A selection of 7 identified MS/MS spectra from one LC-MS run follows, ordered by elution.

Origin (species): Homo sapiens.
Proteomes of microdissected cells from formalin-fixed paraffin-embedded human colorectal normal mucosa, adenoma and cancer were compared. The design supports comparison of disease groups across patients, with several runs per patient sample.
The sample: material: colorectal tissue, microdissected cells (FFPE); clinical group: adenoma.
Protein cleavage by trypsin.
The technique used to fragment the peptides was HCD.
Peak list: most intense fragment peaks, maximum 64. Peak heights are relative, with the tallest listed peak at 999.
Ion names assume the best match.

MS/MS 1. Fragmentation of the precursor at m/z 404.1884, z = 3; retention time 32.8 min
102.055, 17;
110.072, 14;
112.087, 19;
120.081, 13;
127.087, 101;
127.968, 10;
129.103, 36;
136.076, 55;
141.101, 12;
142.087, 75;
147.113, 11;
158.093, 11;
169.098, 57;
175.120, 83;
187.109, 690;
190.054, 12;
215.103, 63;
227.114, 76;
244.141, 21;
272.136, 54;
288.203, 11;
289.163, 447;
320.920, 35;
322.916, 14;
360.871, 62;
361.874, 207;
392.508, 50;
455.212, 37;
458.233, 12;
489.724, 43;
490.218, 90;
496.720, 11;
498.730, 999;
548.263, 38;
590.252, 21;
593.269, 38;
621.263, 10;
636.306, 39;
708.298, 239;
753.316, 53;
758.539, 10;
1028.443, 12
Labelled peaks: 175.120 = y1; 289.163 = y2; 590.252 = y5; 753.316 = y6; 455.212 = y7++; 498.730 = y8++; 548.263 = y9++; 215.103 = b2; 458.233 = b4; 158.093 = y1-NH3; 272.136 = y2-NH3; 489.724 = y8-H2O++; 490.218 = y8-NH3++; 187.109 = a2; 244.141 = internal SR; 102.055 = imm E; 112.087 = imm R-NH3; 136.076 = imm Y
What it could be:
* DVSRYGEDNR, probability 0.99
Monoisotopic mass: 1209.5374 Da
Intensity explained: 70%
Protein: TATA-binding protein-associated factor 2N (TAF15, Q92804)

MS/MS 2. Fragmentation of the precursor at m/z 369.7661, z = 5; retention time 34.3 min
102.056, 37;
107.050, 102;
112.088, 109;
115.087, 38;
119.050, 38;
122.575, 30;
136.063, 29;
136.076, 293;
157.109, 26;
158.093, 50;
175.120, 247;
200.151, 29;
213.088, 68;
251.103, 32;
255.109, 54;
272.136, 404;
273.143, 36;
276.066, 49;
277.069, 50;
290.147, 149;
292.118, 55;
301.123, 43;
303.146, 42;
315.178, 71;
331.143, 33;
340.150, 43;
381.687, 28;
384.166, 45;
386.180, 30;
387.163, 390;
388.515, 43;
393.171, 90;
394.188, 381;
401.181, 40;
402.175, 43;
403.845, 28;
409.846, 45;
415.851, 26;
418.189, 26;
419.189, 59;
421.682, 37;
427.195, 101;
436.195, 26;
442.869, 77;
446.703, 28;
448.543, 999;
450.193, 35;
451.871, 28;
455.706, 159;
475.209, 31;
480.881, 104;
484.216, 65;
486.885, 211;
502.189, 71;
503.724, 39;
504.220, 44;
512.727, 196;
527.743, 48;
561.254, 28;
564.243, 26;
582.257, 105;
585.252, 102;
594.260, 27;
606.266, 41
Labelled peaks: 175.120 = y1; 290.147 = y2; 419.189 = y3; 582.257 = y4; 427.195 = y6++; 455.706 = y7++; 484.216 = y8++; 512.727 = y9++; 394.188 = y10+++; 448.543 = y11+++; 486.885 = y12+++; 272.136 = b2; 387.163 = b3; 502.189 = b4; 157.109 = y1-H2O; 158.093 = y1-NH3; 401.181 = y3-H2O; 564.243 = y4-H2O; 418.189 = y6-H2O++; 446.703 = y7-H2O++; 475.209 = y8-H2O++; 503.724 = y9-H2O++; 255.109 = b2-NH3; 402.175 = b6-H2O++; 386.180 = internal GGDR; 102.056 = imm E; 112.088 = imm R-NH3; 136.076 = imm Y
What it could be:
* RDDDYRGGGDRYEDR, probability 0.99
Monoisotopic mass: 1843.7834 Da
Intensity explained: 72%
Protein: Eukaryotic translation initiation factor 4B (EIF4B, P23588)

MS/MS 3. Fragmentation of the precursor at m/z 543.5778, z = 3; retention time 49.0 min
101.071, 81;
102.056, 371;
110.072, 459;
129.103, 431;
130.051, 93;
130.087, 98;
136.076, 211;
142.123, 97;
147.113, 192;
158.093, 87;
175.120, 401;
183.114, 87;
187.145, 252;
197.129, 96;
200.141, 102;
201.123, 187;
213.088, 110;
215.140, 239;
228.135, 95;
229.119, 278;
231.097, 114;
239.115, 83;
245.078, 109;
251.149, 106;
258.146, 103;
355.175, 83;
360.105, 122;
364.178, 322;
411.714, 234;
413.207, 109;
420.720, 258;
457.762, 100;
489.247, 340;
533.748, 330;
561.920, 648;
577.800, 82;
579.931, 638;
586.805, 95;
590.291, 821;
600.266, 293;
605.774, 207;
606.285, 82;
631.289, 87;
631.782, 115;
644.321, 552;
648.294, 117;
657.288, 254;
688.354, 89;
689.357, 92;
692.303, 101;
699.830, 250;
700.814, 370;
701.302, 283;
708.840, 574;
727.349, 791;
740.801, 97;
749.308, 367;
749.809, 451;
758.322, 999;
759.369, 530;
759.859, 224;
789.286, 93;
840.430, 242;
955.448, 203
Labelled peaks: 175.120 = y1; 489.247 = y4; 590.291 = y5; 727.349 = y6; 364.178 = y6++; 840.430 = y7; 420.720 = y7++; 955.448 = y8; 600.266 = y10++; 657.288 = y11++; 700.814 = y12++; 758.322 = y13++; 229.119 = b2; 789.286 = b7; 158.093 = y1-NH3; 355.175 = y6-H2O++; 411.714 = y7-H2O++; 533.748 = y9-H2O++; 648.294 = y11-H2O++; 692.303 = y12-NH3++; 749.308 = y13-H2O++; 749.809 = y13-NH3++; 201.123 = a2; 239.115 = internal HT; 245.078 = internal DE; 251.149 = internal IH; 360.105 = internal DED; 102.056 = imm E; 110.072 = imm H
What it could be:
* LN(deam)SNDEDIHTANER, probability 0.98
Monoisotopic mass: 1627.7074 Da
Intensity explained: 55%
Protein: Argininosuccinate lyase (ASL, P04424)

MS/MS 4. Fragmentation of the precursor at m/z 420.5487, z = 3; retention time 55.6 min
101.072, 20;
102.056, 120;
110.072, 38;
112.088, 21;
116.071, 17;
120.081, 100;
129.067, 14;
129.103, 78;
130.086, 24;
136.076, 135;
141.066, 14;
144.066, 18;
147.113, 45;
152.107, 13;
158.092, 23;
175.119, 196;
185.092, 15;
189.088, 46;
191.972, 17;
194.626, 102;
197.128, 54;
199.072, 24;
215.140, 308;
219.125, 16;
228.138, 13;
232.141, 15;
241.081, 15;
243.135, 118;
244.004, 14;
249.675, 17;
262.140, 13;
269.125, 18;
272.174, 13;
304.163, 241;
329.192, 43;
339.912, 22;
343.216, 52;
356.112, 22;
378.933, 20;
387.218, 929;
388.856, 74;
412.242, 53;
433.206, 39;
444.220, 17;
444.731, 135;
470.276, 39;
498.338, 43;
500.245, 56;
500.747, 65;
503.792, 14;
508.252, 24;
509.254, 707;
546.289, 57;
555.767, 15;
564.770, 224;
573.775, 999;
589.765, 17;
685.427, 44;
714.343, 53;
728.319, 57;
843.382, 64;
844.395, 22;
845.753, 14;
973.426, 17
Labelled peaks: 175.119 = y1; 304.163 = y2; 433.206 = y3; 546.289 = y4; 387.218 = y6++; 444.731 = y7++; 509.254 = y8++; 573.775 = y9++; 243.135 = b2; 714.343 = b6; 158.092 = y1-NH3; 500.245 = y8-H2O++; 564.770 = y9-H2O++; 215.140 = a2; 470.276 = internal ARLE; 102.056 = imm E; 112.088 = imm R-NH3; 500.747 = y8-H2O++ isotope
What it could be:
* LEEDARLEER, probability 0.99
Monoisotopic mass: 1258.6153 Da
Intensity explained: 74%
Protein: Capping protein-inhibiting regulator of actin dynamics (CRACD, Q6ZU35)

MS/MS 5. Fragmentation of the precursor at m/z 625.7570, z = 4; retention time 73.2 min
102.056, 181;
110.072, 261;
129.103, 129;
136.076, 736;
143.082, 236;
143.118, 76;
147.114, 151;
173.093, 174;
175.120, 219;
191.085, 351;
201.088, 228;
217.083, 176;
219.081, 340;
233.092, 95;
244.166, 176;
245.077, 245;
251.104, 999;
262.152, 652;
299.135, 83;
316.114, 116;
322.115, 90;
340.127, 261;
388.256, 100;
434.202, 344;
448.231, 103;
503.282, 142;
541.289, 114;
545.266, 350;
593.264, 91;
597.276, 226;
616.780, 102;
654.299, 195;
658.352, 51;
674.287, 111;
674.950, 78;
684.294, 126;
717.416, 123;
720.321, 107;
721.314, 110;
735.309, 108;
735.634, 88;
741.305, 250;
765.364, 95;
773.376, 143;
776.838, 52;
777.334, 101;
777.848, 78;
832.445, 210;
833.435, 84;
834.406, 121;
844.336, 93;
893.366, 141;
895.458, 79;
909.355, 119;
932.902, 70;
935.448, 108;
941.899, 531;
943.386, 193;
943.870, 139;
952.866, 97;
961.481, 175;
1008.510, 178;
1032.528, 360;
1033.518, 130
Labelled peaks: 175.120 = y1; 262.152 = y2; 434.202 = y4; 299.135 = y5++; 684.294 = y6; 893.366 = y16++; 941.899 = y17++; 741.305 = y20+++; 844.336 = b15++; 932.902 = y17-H2O++; 943.870 = b17-NH3++; 251.104 = a2; 322.115 = internal SDH-H2O; 340.127 = internal SDH; 102.056 = imm E; 110.072 = imm H; 136.076 = imm Y
What it could be:
* DYSDHPSGGSYRDSYESYGN(deam)SR, probability 0.90
Monoisotopic mass: 2498.9847 Da
Intensity explained: 42%

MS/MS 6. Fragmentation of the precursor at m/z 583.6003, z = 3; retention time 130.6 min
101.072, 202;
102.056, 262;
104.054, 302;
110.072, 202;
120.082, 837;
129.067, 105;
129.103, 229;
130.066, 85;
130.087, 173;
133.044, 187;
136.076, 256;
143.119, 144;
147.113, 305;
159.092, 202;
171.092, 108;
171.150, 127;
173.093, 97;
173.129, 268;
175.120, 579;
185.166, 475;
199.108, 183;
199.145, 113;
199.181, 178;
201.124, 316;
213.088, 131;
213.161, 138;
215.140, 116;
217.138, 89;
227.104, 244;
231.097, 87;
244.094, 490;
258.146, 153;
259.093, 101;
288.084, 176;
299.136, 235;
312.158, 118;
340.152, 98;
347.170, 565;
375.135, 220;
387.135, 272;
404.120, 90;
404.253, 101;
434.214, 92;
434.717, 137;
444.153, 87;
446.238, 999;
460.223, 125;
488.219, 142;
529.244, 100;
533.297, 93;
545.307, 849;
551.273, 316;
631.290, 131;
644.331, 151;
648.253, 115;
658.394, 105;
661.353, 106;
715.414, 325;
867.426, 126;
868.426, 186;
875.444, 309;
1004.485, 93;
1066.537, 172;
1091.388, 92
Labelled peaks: 175.120 = y1; 347.170 = y3; 446.238 = y4; 545.307 = y5; 658.394 = y6; 715.414 = y7; 875.444 = y8; 1004.485 = y9; 551.273 = y10++; 631.290 = y11++; 129.067 = b2; 244.094 = b3; 375.135 = b4; 488.219 = b5; 648.253 = b6; 101.072 = a2; 460.223 = a5; 171.150 = internal VV-CO; 185.166 = internal LV-CO; 199.108 = internal PE-CO; 199.145 = internal VV; 213.161 = internal LV; 227.104 = internal PE; 387.135 = internal C(cam)PE; 444.153 = internal PEC(cam)G; 102.056 = imm E; 104.054 = imm M; 133.044 = imm C(cam)
What it could be:
* AGDMIC(cam)PEC(cam)GLVVGDR, probability 0.99
Monoisotopic mass: 1747.7692 Da
Intensity explained: 57%
Protein: Transcription initiation factor IIB (GTF2B, Q00403)

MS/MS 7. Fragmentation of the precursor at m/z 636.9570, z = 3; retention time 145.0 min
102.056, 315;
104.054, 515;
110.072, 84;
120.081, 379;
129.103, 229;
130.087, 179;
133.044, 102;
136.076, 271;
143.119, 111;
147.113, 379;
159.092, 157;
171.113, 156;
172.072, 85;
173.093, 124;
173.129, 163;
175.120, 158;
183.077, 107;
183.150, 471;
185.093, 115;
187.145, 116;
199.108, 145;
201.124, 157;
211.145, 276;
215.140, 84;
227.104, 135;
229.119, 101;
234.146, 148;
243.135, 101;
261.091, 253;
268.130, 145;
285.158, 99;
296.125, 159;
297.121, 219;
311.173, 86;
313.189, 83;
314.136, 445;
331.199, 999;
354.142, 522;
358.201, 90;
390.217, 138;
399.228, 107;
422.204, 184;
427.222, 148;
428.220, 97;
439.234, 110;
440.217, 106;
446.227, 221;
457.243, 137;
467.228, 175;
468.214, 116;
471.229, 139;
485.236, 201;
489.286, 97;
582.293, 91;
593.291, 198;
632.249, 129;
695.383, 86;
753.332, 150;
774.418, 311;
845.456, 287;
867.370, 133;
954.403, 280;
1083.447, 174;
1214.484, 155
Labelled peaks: 147.113 = y1; 234.146 = y2; 331.199 = y3; 446.227 = y4; 593.291 = y5; 753.332 = y6; 867.370 = y7; 954.403 = y8; 1083.447 = y9; 1214.484 = y10; 485.236 = b5; 582.293 = b6; 695.383 = b7; 129.103 = y1-H2O; 130.087 = y1-NH3; 313.189 = y3-H2O; 428.220 = y4-H2O; 183.077 = b2-H2O; 297.121 = b3-H2O; 354.142 = b4-H2O; 467.228 = b5-H2O; 468.214 = b5-NH3; 102.056 = a1; 173.093 = a2; 457.243 = a5; 143.119 = internal GL-CO; 171.113 = internal GL; 172.072 = internal NG; 183.150 = internal LP-CO; 185.093 = internal PS; 211.145 = internal LP; 261.091 = internal ME; 285.158 = internal NGL; 471.229 = internal PIME; 104.054 = imm M; 120.081 = imm F; 133.044 = imm C(cam)
What it could be:
* EANGLPIMESNC(cam)FDPSK, probability 0.99
Monoisotopic mass: 1907.8393 Da
Intensity explained: 66%
Protein: NADH dehydrogenase [ubiquinone] 1 beta subcomplex subunit 11, mitochondrial (NDUFB11, Q9NX14)